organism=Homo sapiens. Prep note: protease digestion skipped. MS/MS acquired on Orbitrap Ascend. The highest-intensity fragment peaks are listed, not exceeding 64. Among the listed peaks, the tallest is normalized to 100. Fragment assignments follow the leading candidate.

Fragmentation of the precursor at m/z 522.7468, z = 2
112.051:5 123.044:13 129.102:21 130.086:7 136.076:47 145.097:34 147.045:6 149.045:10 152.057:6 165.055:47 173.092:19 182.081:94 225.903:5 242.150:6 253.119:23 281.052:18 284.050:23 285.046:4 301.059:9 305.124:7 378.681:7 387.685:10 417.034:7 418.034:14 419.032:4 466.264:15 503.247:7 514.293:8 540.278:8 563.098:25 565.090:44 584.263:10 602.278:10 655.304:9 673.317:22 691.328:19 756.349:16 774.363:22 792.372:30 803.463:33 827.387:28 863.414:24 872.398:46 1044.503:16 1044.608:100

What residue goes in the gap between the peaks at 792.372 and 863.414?
The difference is 71.042, which corresponds to alanine (A), residue mass 71.037.

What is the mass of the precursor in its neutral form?
1043.479 Da, which is the difference m/z − 1.00728 multiplied by 2.

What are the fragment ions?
{"182.081": "y1 +Y", "253.119": "y2 +A", "872.398": "y8", "173.092": "b2 +TA", "503.247": "b5 +DKS", "691.328": "b7 +TS", "792.372": "b8 +T", "863.414": "b9 +A", "673.317": "b7-H2O", "774.363": "b8-H2O", "387.685": "b8-H2O++", "145.097": "a2", "136.076": "Y immonium"}

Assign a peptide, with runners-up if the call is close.
TADKSTSTAY (prob. 0.99)

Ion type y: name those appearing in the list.
y1, y2 and y8.

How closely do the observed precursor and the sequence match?
A theoretical m/z of 522.7458 puts the error at +1.8 ppm.

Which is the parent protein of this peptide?
Immunoglobulin heavy variable 1-69 (IGHV1-69, P01742), residues 90 to 99.